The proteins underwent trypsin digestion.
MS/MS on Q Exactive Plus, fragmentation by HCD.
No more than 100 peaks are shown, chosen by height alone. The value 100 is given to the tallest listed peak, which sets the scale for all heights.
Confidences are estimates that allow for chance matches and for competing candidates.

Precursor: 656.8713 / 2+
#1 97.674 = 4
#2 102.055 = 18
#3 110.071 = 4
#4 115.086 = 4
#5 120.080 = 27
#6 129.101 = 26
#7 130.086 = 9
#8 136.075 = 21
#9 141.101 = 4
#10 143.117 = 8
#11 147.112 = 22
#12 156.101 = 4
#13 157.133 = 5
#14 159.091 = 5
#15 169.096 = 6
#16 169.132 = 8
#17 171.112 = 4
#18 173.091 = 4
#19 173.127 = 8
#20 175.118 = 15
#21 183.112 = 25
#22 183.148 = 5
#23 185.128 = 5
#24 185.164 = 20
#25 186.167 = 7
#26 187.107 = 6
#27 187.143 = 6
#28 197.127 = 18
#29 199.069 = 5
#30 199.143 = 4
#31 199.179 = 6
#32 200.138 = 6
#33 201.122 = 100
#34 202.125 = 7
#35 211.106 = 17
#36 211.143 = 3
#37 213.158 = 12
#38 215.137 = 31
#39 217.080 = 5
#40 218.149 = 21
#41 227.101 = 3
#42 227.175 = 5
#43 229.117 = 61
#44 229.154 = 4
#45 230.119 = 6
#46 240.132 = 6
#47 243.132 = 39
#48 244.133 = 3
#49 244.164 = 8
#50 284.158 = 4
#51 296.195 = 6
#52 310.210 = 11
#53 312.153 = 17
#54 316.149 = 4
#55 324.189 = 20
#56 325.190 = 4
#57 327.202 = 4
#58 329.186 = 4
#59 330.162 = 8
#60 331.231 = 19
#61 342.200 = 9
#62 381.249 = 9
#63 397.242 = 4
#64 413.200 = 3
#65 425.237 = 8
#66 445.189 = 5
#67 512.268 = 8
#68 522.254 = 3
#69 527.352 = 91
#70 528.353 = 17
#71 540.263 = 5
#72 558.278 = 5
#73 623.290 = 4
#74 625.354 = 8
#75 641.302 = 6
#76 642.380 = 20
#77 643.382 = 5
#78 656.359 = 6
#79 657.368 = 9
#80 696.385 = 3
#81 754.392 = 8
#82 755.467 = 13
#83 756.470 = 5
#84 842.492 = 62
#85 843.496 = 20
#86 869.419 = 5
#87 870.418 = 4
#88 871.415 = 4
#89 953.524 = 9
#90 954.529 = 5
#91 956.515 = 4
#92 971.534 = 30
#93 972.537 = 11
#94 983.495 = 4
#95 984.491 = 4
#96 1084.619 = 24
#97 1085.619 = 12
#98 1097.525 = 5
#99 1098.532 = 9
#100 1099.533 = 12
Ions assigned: 147.112 (y(1)); 218.149 (y(2)); 331.231 (y(3)); 527.352 (y(5)); 642.380 (y(6)); 755.467 (y(7)); 842.492 (y(8)); 971.534 (y(9)); 1084.619 (y(10)); 229.117 (b(2)); 342.200 (b(3)); 558.278 (b(5)); 129.101 (y(1)-H2O); 130.086 (y(1)-NH3); 200.138 (y(2)-H2O); 625.354 (y(6)-NH3); 953.524 (y(9)-H2O); 211.106 (b(2)-H2O); 324.189 (b(3)-H2O); 540.263 (b(5)-H2O); 102.055 (a(1)); 201.122 (a(2)); 157.133 (IA-CO internal); 169.132 (PV-CO internal); 185.128 (IA internal); 185.164 (VL-CO internal); 197.127 (PV internal); 199.069 (ES-H2O internal); 213.158 (VL internal); 215.137 (LE-CO internal); 217.080 (ES internal); 243.132 (LE internal); 310.210 (PVI internal); 312.153 (DPV internal); 316.149 (SLD internal); 330.162 (LES internal); 381.249 (PVIA internal); 413.200 (SLDP internal); 425.237 (LDPV internal); 445.189 (ESLD internal); 186.167 (VL-CO internal M+1); 202.125 (a(2) M+1); 230.119 (b(2) M+1); 244.133 (LE internal M+1); 325.190 (b(3)-H2O M+1); 528.353 (y(5) M+1); 643.382 (y(6) M+1); 756.470 (y(7) M+1); 843.496 (y(8) M+1); 954.529 (y(9)-H2O M+1); 972.537 (y(9) M+1); 1085.619 (y(10) M+1)
Shortlist: {"EVLESLDPVIAK": "confident, 99%"}
Modifications: none
Elemental formula: C59H101N13O20
Theoretical neutral mass: 1311.7286 Da
Explained intensity: 74%
Specificity: one end was not made by the enzyme
Order not fixed by the main ion series: E1-V2, P8-V9